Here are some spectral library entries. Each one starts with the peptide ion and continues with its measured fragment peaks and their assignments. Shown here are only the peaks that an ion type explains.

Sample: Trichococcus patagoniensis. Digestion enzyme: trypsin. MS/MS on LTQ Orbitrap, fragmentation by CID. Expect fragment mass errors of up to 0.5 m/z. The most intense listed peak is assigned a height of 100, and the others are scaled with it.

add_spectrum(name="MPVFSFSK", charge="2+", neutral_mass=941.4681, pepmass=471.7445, mass=[146.97, 234.03, 328.05, 357.75, 406.04, 615.18, 714.18, 811.29, 812.46], int=[2.2, 3.6, 14.6, 3.9, 74.5, 36.2, 38.6, 100.0, 4.0], assignment=["y1", "y2", "b3", "y6 2+", "y7 2+", "y5", "y6", "y7", "y7 13C"])
Confidence: near certain, 98%

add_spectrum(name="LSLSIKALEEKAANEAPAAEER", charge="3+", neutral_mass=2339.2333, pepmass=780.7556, mass=[628.69, 672.20, 673.31, 693.13, 735.03, 743.25, 744.29, 814.42, 834.95, 850.13, 872.29, 873.32, 914.17, 918.84, 955.37, 986.31, 987.48, 1019.47, 1057.41, 1058.39, 1070.95], int=[8.7, 100.0, 34.4, 13.6, 29.4, 70.9, 16.2, 13.2, 38.5, 47.0, 20.7, 7.7, 45.6, 8.5, 21.2, 25.7, 10.7, 31.9, 26.8, 13.3, 10.4], assignment=["y12 2+", "y6", "y6 13C", "y13 2+", "b14 2+", "y7", "y7 13C", "y15 2+", "b16 2+", "y16 2+", "y8", "y8 13C", "y17 2+", "b18 2+", "b9", "y9", "y9 13C", "b20 2+", "y10", "y10 13C", "y20 2+"])
Confidence: near certain, 99%

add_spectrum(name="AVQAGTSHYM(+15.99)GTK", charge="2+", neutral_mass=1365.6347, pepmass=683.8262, mass=[299.16, 369.94, 528.35, 534.74, 598.76, 615.15, 674.67, 751.98, 839.19, 915.32, 923.21, 940.05, 941.18, 979.42, 997.31, 998.26, 1062.27, 1068.28, 1069.15, 1220.53], int=[16.0, 9.8, 22.9, 19.9, 58.9, 30.4, 81.2, 26.9, 45.1, 24.6, 10.6, 30.5, 9.9, 13.9, 100.0, 36.5, 15.0, 89.4, 21.8, 18.3], assignment=["b3", "b4", "b6", "y10 2+", "y11 2+", "y5 or b7", "prec-H2O 2+", "y6 or b8", "y7", "b9", "y8-NH3", "y8", "y8 13C", "y9-H2O", "y9", "y9 13C", "b10", "y10", "y10 13C", "b12"])
Confidence: near certain, 99%

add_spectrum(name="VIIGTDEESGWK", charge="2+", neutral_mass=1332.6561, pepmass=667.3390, mass=[212.77, 552.14, 561.13, 617.53, 658.21, 735.22, 850.26, 934.23, 951.20, 990.17, 1008.34, 1121.30, 1187.15], int=[10.3, 33.1, 100.0, 11.3, 87.6, 2.5, 14.8, 2.8, 14.5, 10.9, 64.4, 83.1, 16.3], assignment=["b2", "y10-H2O 2+", "y10 2+", "y11 2+", "prec-H2O 2+", "y6", "y7", "y8-NH3", "y8", "y9-H2O", "y9", "y10", "b11"])
Confidence: near certain, 99%